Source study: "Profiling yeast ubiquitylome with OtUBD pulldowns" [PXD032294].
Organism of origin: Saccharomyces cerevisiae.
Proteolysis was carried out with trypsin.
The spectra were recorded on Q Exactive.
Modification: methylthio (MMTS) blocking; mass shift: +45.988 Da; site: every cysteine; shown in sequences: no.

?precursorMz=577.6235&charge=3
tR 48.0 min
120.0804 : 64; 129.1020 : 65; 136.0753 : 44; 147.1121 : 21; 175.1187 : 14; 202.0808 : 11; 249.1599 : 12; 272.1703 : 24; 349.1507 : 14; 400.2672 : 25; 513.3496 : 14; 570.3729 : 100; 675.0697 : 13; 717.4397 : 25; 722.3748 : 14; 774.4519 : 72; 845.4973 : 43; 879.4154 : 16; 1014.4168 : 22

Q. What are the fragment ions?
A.
ion	m/z
y(1) +R	175.1187
y(2) +P	272.1703
y(3) +K	400.2672
y(4) +L	513.3496
y(5) +G	570.3729
y(6) +F	717.4397
y(7) +G	774.4519
y(8) +A	845.4973
b(2) +NS	202.0808
b(11)	1014.4168
immonium F	120.0804

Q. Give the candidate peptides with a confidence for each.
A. NSSHSNTGTAGFGLKPR [99%]

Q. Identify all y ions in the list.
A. y1, y2, y3, y4, y5, y6, y7 and y8.

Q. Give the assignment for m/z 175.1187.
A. The peak at m/z 175.1187 belongs to y(1), i.e. the last residue (R), charge 1+.

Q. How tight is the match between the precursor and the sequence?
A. By calculation the m/z is 577.6238, which means an error of -0.5 ppm.

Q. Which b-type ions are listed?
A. b2 and b11.